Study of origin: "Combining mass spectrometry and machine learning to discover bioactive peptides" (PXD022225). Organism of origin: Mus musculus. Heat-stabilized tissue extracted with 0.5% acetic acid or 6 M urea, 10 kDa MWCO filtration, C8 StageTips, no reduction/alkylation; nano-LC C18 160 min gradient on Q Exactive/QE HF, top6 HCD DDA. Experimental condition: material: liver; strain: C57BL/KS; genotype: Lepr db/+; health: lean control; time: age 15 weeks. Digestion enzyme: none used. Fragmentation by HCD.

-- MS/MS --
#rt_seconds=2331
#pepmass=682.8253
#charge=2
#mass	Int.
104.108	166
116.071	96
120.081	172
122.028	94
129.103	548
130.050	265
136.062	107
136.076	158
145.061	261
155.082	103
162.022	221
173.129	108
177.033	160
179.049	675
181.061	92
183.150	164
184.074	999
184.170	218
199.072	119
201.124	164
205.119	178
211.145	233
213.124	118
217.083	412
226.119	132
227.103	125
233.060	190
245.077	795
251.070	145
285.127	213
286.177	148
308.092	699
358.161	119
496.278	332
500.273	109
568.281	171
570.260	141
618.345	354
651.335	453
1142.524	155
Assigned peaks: 205.119 (y(2)); 217.083 (a(2)); 245.077 (b(2)); 358.161 (b(3)); 1142.524 (b(10)-H2O)
Interpretation: DELSEEDKLTVS (good)
Error: +0.4 ppm; Cleavages seen: 3 of 11; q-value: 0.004; Protein match: ATP synthase F(1) complex catalytic subunit beta, mitochondrial (Atp5f1b, P56480); Taxon: Mus musculus; Precursor neutral mass: 1363.636 Da